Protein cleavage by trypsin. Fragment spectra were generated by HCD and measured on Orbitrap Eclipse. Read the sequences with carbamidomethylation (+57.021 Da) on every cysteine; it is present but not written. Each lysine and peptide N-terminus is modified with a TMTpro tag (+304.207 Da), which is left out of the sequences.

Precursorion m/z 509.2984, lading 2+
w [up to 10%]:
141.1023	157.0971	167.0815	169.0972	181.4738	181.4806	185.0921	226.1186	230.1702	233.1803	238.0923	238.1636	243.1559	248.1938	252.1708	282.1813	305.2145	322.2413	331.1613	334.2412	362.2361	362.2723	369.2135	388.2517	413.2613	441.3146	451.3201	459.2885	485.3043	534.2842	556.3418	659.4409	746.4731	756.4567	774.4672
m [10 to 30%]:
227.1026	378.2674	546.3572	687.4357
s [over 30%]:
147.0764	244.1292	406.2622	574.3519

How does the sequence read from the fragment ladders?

From precursor m/z 509.2984 and charge 2+, the neutral mass comes to 1016.582 Da.

The y ladder begins at 19.018 (water plus a proton) and is read from the C-terminus:
y1 147.0764: +128.0586 = Q
y2 244.1292: +97.0528 = P
y3 331.1613: +87.0321 = S
Delta (MH+ - last y): 686.43 = an unresolved gap

The b series goes from the N-terminus, and its starting value is a proton (1.007):
b1 406.2622: +405.2549 = T with the terminal +304.21
b3 574.3519: +168.0897 = a mass that would fit A + P
b4 687.4357: +113.0838 = L/I
b5 774.4672: +87.0315 = S
From the last b ion to the whole peptide (MH+ - H2O): 225.11 = a mass that would fit P + Q

The steps fix T[168.0897]LSPQ, where a mass stands for residues that they leave open. Mass does not tell L from I, so L stands for either.

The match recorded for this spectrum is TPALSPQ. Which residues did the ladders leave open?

168.0897 Da is PA, whose residues add up to 168.090.
Its calculated mass is 1016.583 Da, and the precursor gives 1016.582.

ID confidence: 95%
Explained peaks:
int PA-CO 141.1023
y1 147.0764
int SP-CO 157.0971
int SP-H2O 167.0815
int PA 169.0972
int SP 185.0921
y2-H2O 226.1186
y2-NH3 227.1026
y2 244.1292
int PAL 282.1813
intact tag 305.2145
y3 331.1613
int PALS 369.2135
a1 378.2674
b1 406.2622
b2-H2O 485.3043
a3 546.3572
b3-H2O 556.3418
b3 574.3519
a4 659.4409
b4 687.4357
a5 746.4731
b5-H2O 756.4567
b5 774.4672